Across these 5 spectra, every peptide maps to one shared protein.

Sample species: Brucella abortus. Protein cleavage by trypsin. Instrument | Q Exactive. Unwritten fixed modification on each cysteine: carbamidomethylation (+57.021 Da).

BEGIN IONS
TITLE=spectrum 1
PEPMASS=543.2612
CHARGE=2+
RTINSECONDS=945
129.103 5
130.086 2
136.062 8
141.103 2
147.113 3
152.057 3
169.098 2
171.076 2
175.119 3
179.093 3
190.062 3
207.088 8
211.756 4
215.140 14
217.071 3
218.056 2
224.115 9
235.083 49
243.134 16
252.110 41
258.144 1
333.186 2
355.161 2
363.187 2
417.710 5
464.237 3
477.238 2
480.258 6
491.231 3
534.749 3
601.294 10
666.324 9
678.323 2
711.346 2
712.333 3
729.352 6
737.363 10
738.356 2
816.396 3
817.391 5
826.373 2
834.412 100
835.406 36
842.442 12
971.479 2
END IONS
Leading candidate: NHPAGEFSAR, probability 0.99
Ions assigned: 834.412 y8 | 235.083 b2-NH3 | 252.110 b2 | 737.363 y7 | 666.324 y6 | 224.115 a2 | 480.258 y4 | 417.710 y8 2+ | 817.391 y8-NH3 | 816.396 y8-H2O | 175.119 y1 | 534.749 precursor-NH3 2+ | 169.098 int(PA) | 141.103 int(PA-CO) | 477.238 y9-H2O 2+ | 971.479 y9 | 355.161 int(PAGE) | 333.186 y3

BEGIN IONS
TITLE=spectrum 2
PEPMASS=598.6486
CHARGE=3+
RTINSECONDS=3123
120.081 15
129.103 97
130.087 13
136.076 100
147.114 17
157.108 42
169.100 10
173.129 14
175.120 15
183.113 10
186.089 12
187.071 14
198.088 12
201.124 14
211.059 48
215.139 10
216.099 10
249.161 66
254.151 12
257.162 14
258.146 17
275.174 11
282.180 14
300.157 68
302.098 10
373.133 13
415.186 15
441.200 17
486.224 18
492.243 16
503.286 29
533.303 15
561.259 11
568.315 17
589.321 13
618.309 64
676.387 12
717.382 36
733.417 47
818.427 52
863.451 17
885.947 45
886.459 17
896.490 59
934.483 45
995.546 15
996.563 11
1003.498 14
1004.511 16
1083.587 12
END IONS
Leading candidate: IYGSALSVGQTVDDIQK, probability 0.99
Ions assigned: 136.076 imm. Y | 129.103 y1-H2O | 249.161 a2 | 618.309 y5 | 818.427 y7 | 717.382 y6 | 503.286 y4 | 147.114 y1 | 258.146 y2-NH3 | 492.243 b5 | 257.162 y2-H2O | 1003.498 y9 | 130.087 y1-NH3 | 198.088 int(GSA-H2O) | 275.174 y2 | 216.099 int(GSA)

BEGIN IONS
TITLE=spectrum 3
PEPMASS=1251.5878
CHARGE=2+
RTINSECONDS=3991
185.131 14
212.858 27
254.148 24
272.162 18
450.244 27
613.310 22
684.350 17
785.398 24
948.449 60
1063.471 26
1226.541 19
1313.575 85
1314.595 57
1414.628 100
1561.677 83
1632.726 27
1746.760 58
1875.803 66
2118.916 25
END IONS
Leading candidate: IASIGGQENAFTSYDYTAYFQR, probability 0.99
Ions assigned: 1414.628 y11 | 1313.575 y10 | 1561.677 y12 | 1875.803 y15 | 948.449 y7 | 1746.760 y14 | 450.244 y3 | 1632.726 y13 | 1063.471 y8 | 785.398 y6 | 254.148 b3-H2O | 613.310 y4 | 1226.541 y9 | 272.162 b3 | 684.350 y5 | 185.131 b2

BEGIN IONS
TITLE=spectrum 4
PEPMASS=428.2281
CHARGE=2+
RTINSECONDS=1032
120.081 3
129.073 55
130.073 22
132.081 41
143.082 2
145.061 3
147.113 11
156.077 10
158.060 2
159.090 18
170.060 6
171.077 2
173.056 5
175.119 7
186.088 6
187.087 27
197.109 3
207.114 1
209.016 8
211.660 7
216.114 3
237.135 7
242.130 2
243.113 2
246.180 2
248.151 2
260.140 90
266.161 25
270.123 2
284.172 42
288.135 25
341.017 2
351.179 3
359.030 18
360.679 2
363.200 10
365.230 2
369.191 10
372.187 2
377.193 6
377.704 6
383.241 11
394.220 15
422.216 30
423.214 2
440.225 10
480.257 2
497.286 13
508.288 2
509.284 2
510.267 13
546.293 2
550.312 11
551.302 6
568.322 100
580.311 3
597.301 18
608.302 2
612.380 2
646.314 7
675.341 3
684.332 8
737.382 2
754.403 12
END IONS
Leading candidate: TWANVHK, probability 0.99
Ions assigned: 568.322 y5 | 260.140 a2 | 284.172 y2 | 422.216 int(ANVH) | 266.161 y2-H2O | 288.135 b2 | 159.090 imm. W | 497.286 y4 | 754.403 y6 | 147.113 y1 | 383.241 y3 | 369.191 y6-NH3 2+ | 237.135 int(VH) | 186.088 int(AN) | 377.704 y6 2+ | 351.179 int(NVH) | 270.123 b2-H2O | 480.257 y4-NH3 | 737.382 y6-NH3 | 365.230 y3-H2O

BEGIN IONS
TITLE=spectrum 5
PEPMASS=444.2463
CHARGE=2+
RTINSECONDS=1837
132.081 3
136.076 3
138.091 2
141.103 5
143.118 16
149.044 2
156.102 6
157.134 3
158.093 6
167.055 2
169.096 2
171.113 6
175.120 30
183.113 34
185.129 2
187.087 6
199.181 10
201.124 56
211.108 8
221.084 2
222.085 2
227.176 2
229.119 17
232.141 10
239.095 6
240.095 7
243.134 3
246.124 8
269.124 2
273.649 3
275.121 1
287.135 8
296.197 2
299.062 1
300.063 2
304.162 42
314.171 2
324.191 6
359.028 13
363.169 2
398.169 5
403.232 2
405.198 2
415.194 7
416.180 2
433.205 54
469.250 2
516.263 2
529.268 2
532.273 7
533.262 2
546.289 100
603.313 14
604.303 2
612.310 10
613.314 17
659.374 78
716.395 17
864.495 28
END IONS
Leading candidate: EVILEER, probability 0.99
Ions assigned: 546.289 y4 | 659.374 y5 | 201.124 a2 | 433.205 y3 | 304.162 y2 | 175.120 y1 | 229.119 b2 | 199.181 int(IL-CO) | 211.108 b2-H2O | 287.135 y2-NH3 | 415.194 y3-H2O | 324.191 b3-H2O | 158.093 y1-NH3 | 243.134 int(LE) | 273.649 y4 2+ | 227.176 int(IL) | 416.180 y3-NH3 | 529.268 y4-NH3

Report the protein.
Hypothetical protease (BruAb2_0203, Q579N7).

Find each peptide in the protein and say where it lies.
NHPAGEFSAR (90-99), IASIGGQENAFTSYDYTAYFQR (100-121), EVILEER (153-159), TWANVHK (237-243), IYGSALSVGQTVDDIQK (405-421).

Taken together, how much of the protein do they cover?
The sequence coverage is 63 of 483 residues, equal to 13%.